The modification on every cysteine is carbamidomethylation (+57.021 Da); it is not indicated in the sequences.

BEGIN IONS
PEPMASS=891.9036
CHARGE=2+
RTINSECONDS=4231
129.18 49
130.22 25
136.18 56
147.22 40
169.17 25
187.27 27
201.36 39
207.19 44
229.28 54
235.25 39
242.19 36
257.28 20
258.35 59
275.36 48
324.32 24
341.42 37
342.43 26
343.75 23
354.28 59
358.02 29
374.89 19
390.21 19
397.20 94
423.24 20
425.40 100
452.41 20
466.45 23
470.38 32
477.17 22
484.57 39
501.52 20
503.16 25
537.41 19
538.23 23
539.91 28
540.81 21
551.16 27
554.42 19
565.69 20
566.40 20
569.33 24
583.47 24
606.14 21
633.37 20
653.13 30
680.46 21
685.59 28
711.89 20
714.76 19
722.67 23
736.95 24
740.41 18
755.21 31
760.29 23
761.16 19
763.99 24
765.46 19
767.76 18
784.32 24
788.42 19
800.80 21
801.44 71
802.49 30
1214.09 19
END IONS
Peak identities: 129.18 [y1-H2O], 147.22 [y1], 201.36 [a2], 229.28 [b2], 324.32 [b3-H2O], 423.24 [y3], 452.41 [b4-H2O], 470.38 [b4], 554.42 [y4], 569.33 [b5], 784.32 [y6]
Peptide: EVLQVGEMIDDMEM(ox)K
Confidence: uncertain, 55%
Also possible: EVLQVGEMIDDM(ox)EMK (outside chance, 25%); EVLQVGEM(ox)IDDMEMK (outside chance, 20%)
Protein: Regulator of G-protein signaling 9-binding protein (Rgs9bp, Q148R9) | Residues: 153-167 | Taxon: Mus musculus | Measured neutral mass: 1781.793 Da

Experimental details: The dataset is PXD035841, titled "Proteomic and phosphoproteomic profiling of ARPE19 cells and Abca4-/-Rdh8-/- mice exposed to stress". Organisms in this study: Homo sapiens and Mus musculus. Sample conditions: genotype: Abca4-/-Rdh8-/- double knockout; material: retina. Proteins were subjected to digestion with trypsin. Run on Orbitrap Fusion Lumos, fragmented with HCD. Fragments were measured at unit resolution, so match them within 0.5 m/z.